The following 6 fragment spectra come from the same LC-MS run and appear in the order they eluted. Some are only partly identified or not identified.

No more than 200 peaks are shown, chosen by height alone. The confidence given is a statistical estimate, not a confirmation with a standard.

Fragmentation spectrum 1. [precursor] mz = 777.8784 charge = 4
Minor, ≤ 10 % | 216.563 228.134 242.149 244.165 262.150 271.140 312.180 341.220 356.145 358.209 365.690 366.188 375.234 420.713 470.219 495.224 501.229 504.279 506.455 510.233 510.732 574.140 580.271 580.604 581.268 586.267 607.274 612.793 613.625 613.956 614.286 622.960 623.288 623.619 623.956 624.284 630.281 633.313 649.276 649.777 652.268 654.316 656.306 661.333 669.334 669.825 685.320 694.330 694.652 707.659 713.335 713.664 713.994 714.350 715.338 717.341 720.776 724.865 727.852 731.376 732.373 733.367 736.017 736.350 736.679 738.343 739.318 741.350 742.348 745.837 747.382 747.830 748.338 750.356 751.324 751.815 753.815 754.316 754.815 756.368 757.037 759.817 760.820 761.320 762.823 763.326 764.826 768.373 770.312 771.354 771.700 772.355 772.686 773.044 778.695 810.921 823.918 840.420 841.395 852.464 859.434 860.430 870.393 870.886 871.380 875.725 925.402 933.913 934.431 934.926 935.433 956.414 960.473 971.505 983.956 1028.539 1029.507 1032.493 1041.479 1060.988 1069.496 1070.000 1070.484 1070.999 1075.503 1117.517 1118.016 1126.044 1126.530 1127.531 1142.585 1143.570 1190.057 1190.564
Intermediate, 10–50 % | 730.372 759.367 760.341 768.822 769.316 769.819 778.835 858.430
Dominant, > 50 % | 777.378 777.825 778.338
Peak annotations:
m/z 262.150: y2 +SR
m/z 375.234: y3 +I
m/z 504.279: y4 +E
m/z 633.313: y5 +E
m/z 730.372: y6 +P
m/z 365.690: y6++
m/z 858.430: y7 +Q
m/z 971.505: y8 +I
m/z 1028.539: y9 +G
m/z 1142.585: y10 +N
m/z 228.134: b2 +VQ
m/z 341.220: b3 +L
m/z 870.393: b17++
m/z 934.431: b18++ +Q
m/z 623.288: b18+++
m/z 983.956: b19++ +V
m/z 656.306: b19+++
m/z 694.330: b20+++ +N
m/z 1069.496: b21++ +G
m/z 713.335: b21+++
m/z 1126.044: b22++ +I
m/z 1190.057: b23++ +Q
m/z 358.209: y3-NH3
m/z 840.420: y7-H2O
m/z 841.395: y7-NH3
m/z 420.713: y7-H2O++
m/z 312.180: b6-H2O++
m/z 925.402: b18-H2O++
m/z 1060.988: b21-NH3++
m/z 1117.517: b22-NH3++
m/z 271.140: int(VNG)
m/z 356.145: int(PEE)
m/z 623.619: b18+++ isotope
m/z 623.956: b18+++ 2nd isotope
m/z 624.284: b18+++ 3rd isotope
m/z 713.664: b21+++ isotope
m/z 713.994: b21+++ 2nd isotope
m/z 731.376: y6 isotope
m/z 732.373: y6 2nd isotope
m/z 859.434: y7 isotope
m/z 860.430: y7 2nd isotope
m/z 934.926: b18++ isotope
m/z 935.433: b18++ 2nd isotope
m/z 1070.000: b21++ isotope
m/z 1118.016: b22-NH3++ isotope
m/z 1190.564: b23++ isotope
ID: VQLGKDN[Deamidated]HHQGSHGDGAQVNGIQPEEISR [fair, 75%]; alternatively VQLGKDNHHQ[Deamidated]GSHGDGAQVNGIQPEEISR [speculative, 10%]
Same sequence; the site is what is uncertain.

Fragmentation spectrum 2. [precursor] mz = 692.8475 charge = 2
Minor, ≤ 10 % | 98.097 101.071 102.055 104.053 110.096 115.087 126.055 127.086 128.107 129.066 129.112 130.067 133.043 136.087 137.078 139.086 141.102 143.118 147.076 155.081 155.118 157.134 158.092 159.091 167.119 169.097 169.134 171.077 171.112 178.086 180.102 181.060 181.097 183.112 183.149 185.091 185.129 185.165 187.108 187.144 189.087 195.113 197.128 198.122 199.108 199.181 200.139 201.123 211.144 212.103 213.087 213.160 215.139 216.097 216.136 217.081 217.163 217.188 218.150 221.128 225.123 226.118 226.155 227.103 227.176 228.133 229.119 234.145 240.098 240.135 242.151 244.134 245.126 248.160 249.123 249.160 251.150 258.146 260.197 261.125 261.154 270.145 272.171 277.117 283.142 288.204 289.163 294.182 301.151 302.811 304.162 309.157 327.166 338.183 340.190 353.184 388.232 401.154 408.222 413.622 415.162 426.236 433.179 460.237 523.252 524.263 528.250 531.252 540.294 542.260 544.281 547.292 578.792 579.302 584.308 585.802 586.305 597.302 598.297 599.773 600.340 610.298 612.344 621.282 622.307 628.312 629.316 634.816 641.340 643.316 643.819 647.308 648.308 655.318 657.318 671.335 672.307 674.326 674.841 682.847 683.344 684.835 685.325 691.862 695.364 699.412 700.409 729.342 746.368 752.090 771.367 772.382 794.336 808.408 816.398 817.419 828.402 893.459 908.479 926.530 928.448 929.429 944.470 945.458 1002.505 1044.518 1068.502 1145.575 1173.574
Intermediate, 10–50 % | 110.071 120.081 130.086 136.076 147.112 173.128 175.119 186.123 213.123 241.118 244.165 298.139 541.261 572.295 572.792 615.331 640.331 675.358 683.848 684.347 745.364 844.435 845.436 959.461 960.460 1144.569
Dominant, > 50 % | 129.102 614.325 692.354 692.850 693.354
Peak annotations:
m/z 175.119: y1 +R
m/z 289.163: y2 +N
m/z 388.232: y3 +V
m/z 614.325: y5 +PE
m/z 745.364: y6 +M
m/z 844.435: y7 +V
m/z 959.461: y8 +D
m/z 544.281: y9++ +K
m/z 1144.569: y10 +G
m/z 241.118: b2 +[Delta:H(2)C(2)]-VD
m/z 298.139: b3 +G
m/z 426.236: b4 +K
m/z 541.261: b5 +D
m/z 640.331: b6 +V
m/z 771.367: b7 +M
m/z 158.092: y1-NH3
m/z 597.302: y5-NH3
m/z 408.222: b4-H2O
m/z 523.252: b5-H2O
m/z 98.097: a1
m/z 213.123: a2
m/z 270.145: a3
m/z 683.848: precursor-H2O++
m/z 692.850: precursor++
m/z 301.151: int(DGK)
m/z 102.055: E immonium
m/z 104.053: M immonium
m/z 129.112: R immonium
m/z 542.260: b5 isotope
m/z 615.331: y5 isotope
m/z 641.340: b6 isotope
m/z 684.347: precursor-H2O++ isotope
m/z 693.354: precursor++ isotope
m/z 746.368: y6 isotope
m/z 845.436: y7 isotope
m/z 960.460: y8 isotope
m/z 1145.575: y10 isotope
ID: [Delta:H(2)C(2)]-VDGKDVMPEVNR [fair, 75%]

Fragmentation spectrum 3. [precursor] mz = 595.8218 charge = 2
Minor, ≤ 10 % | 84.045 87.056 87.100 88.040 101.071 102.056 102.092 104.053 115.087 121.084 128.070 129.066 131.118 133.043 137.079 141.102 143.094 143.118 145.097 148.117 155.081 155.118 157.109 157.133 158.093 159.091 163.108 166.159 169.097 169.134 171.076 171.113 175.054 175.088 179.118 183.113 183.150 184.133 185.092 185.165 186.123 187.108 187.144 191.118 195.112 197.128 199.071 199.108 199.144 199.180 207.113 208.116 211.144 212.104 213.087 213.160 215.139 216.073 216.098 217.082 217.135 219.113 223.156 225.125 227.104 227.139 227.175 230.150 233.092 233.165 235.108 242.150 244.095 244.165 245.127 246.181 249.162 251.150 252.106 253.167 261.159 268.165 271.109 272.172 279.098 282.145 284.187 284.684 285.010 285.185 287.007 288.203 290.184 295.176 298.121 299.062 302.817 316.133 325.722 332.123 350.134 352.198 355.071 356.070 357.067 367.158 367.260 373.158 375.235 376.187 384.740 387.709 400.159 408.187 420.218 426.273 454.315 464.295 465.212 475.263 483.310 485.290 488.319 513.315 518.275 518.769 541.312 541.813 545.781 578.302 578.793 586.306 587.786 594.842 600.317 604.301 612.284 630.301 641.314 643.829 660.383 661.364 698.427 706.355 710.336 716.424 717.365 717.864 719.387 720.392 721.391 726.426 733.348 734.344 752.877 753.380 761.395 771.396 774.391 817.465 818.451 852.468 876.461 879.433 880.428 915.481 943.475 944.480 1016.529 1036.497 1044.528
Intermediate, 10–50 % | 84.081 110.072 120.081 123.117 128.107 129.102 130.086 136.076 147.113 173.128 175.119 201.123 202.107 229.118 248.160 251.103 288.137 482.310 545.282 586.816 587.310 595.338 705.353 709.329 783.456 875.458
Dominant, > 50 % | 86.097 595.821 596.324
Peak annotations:
m/z 147.113: y1 +K
m/z 248.160: y2 +T
m/z 408.187: y3 +C[Carbamidomethyl]
m/z 465.212: y4 +G
m/z 612.284: y5 +F
m/z 709.329: y6 +P
m/z 879.433: y8 +GL
m/z 518.275: y9++ +R
m/z 482.310: b4
m/z 290.184: b5++ +P
m/z 726.426: b6 +F
m/z 783.456: b7 +G
m/z 943.475: b8 +C[Carbamidomethyl]
m/z 1044.528: b9 +T
m/z 129.102: y1-H2O
m/z 130.086: y1-NH3
m/z 230.150: y2-H2O
m/z 295.176: b2-NH3
m/z 352.198: b3-NH3
m/z 464.295: b4-H2O
m/z 128.107: a1
m/z 454.315: a4
m/z 915.481: a8
m/z 1016.529: a9
m/z 586.816: precursor-H2O++
m/z 587.310: precursor-NH3++
m/z 595.821: precursor++
m/z 268.165: int(GLP)
m/z 84.081: K-NH3 immonium
m/z 86.097: L/I immonium
m/z 120.081: F immonium
m/z 133.043: C(cam) immonium
m/z 87.100: L/I immonium isotope
m/z 121.084: F immonium isotope
m/z 148.117: y1 isotope
m/z 249.162: y2 isotope
m/z 483.310: b4 isotope
m/z 596.324: precursor++ isotope
m/z 710.336: y6 isotope
m/z 880.428: y8 isotope
m/z 944.480: b8 isotope
ID: [Acetyl]-LRGLPFGC[Carbamidomethyl]TK [fair, 75%]

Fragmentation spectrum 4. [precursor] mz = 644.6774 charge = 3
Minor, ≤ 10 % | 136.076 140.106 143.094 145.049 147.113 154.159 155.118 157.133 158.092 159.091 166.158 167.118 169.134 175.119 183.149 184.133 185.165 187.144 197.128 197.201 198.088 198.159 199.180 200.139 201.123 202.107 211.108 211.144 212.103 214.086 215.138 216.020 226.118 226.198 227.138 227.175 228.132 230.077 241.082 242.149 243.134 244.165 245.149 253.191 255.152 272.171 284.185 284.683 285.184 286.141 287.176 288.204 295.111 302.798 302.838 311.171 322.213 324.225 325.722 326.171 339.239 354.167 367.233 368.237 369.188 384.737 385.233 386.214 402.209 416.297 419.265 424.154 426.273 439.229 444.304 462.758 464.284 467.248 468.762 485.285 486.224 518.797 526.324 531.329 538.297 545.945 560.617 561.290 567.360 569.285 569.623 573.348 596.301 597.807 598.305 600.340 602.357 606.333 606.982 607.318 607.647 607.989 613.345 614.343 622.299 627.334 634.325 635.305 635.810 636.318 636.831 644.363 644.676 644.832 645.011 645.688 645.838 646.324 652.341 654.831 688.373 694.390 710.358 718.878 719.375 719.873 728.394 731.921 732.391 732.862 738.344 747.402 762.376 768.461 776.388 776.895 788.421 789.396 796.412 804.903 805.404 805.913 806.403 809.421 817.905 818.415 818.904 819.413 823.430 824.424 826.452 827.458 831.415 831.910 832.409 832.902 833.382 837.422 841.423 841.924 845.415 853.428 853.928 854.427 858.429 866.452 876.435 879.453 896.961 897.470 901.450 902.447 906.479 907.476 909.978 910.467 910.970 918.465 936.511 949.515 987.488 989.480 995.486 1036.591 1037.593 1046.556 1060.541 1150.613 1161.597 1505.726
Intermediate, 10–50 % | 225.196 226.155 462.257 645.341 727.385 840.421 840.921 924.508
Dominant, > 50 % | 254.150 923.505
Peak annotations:
m/z 175.119: y1 +R
m/z 444.304: y3 +LR
m/z 573.348: y4 +E
m/z 287.176: y4++
m/z 688.373: y5 +D
m/z 918.465: y7 +TE
m/z 597.807: y9++ +YI
m/z 654.831: y10++ +N
m/z 718.878: y11++ +K
m/z 776.388: y12++ +D
m/z 804.903: y13++ +G
m/z 840.421: y14++ +A
m/z 560.617: y14+++
m/z 896.961: y15++ +L
m/z 140.106: b1 +[Delta:H(2)C(2)]-I
m/z 253.191: b2 +L
m/z 324.225: b3 +A
m/z 879.453: b15++
m/z 158.092: y1-NH3
m/z 646.324: y10-NH3++
m/z 710.358: y11-NH3++
m/z 831.415: y14-H2O++
m/z 831.910: y14-NH3++
m/z 225.196: a2
m/z 644.676: precursor+++
m/z 242.149: int(LAG)
m/z 136.076: Y immonium
m/z 226.198: a2 isotope
m/z 598.305: y9++ isotope
m/z 645.011: precursor+++ isotope
m/z 719.375: y11++ isotope
m/z 719.873: y11++ 2nd isotope
m/z 776.895: y12++ isotope
m/z 805.404: y13++ isotope
m/z 805.913: y13++ 2nd isotope
m/z 832.409: y14-NH3++ isotope
m/z 840.921: y14++ isotope
m/z 841.423: y14++ 2nd isotope
m/z 841.924: y14++ 3rd isotope
m/z 897.470: y15++ isotope
ID: [Delta:H(2)C(2)]-ILAGDKNYITEDELRR [good, 85%]
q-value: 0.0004

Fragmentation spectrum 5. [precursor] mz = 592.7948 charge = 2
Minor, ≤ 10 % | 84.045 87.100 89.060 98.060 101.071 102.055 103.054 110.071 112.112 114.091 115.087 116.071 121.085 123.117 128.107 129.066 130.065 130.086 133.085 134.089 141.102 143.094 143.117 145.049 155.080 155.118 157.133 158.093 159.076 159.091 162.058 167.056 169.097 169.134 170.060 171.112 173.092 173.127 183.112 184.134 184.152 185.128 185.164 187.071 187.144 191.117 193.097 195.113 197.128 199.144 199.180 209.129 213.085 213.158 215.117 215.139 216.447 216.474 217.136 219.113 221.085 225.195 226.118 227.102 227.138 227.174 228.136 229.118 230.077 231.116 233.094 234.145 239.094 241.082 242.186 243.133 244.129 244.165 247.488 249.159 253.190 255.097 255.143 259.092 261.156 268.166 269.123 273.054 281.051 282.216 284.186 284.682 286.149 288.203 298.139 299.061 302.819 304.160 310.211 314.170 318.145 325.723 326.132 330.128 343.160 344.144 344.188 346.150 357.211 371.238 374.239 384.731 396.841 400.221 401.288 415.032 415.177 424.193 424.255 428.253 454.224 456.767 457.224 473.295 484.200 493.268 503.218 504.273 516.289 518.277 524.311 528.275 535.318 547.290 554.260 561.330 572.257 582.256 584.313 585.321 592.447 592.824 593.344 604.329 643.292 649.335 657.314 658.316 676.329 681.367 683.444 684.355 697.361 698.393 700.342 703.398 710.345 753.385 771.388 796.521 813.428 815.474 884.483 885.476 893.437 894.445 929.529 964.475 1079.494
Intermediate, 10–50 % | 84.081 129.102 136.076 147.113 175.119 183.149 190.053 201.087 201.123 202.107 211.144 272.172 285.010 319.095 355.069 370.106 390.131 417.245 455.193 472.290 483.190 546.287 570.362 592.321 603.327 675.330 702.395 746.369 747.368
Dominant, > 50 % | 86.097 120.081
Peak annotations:
m/z 175.119: y1 +R
m/z 272.172: y2 +P
m/z 371.238: y3 +V
m/z 472.290: y4 +T
m/z 603.327: y5 +M
m/z 702.395: y6 +V
m/z 815.474: y7 +I
m/z 456.767: y8++ +P
m/z 273.054: b2 +C[Pyro-carbamidomethyl]E
m/z 370.106: b3 +P
m/z 483.190: b4 +I
m/z 582.256: b5 +V
m/z 158.093: y1-NH3
m/z 255.143: y2-NH3
m/z 585.321: y5-H2O
m/z 455.193: a4
m/z 554.260: a5
m/z 310.211: int(PIV)
m/z 84.045: E-H2O immonium
m/z 86.097: L/I immonium
m/z 102.055: E immonium
m/z 87.100: L/I immonium isotope
m/z 473.295: y4 isotope
m/z 604.329: y5 isotope
m/z 703.398: y6 isotope
ID: C[Pyro-carbamidomethyl]EPIVMTVPR [fair, 75%]

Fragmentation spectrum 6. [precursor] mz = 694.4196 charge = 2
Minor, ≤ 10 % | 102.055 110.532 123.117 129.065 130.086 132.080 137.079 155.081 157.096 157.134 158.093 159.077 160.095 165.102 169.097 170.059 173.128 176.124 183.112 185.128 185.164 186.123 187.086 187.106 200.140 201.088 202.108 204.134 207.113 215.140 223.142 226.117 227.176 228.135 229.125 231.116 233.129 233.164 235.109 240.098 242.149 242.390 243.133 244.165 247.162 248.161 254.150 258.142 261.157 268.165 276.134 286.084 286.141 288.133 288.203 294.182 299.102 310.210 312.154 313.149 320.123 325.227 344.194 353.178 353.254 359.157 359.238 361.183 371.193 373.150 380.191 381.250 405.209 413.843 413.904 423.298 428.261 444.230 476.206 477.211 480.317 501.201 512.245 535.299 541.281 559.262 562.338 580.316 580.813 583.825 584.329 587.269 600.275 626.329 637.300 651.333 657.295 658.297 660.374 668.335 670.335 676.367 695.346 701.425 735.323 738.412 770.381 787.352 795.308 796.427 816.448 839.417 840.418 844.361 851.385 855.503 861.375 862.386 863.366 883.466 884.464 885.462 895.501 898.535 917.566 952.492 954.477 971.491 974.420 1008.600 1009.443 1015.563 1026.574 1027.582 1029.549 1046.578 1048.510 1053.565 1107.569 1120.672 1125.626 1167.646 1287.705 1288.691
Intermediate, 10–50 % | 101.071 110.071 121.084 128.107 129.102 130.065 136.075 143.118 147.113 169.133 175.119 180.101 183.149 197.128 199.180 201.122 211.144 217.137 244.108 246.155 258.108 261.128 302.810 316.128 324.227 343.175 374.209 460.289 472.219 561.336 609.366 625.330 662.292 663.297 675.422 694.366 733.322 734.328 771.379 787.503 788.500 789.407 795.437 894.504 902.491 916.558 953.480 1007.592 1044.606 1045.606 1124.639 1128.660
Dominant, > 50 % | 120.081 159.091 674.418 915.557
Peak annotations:
m/z 147.113: y1 +K
m/z 244.165: y2 +P
m/z 512.245: y4 +DH[Oxidation]
m/z 625.330: y5 +L
m/z 738.412: y6 +L
m/z 795.437: y7 +G
m/z 894.504: y8 +V
m/z 1007.592: y9 +L
m/z 1120.672: y10 +I
m/z 609.366: y11++ +P
m/z 268.165: b3 +GIP
m/z 381.250: b4 +I
m/z 129.102: y1-H2O
m/z 130.086: y1-NH3
m/z 380.191: y3-NH3
m/z 143.118: a2
m/z 353.254: a4
m/z 110.071: H immonium
m/z 626.329: y5 isotope
m/z 895.501: y8 isotope
m/z 1008.600: y9 isotope
ID: GIPILVGLLDH[Oxidation]PK [speculative, 25%]; alternatively GIPILVGLLDHP[Oxidation]K [speculative, 15%]
Same sequence; the site is what is uncertain.

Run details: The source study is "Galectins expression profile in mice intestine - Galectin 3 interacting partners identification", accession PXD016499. Organism(s): Mus musculus. Conditions of this sample: strain: C57BL/6; material: jejunum enterocytes. Digestion protease: trypsin. For these spectra the fragmentation method was HCD.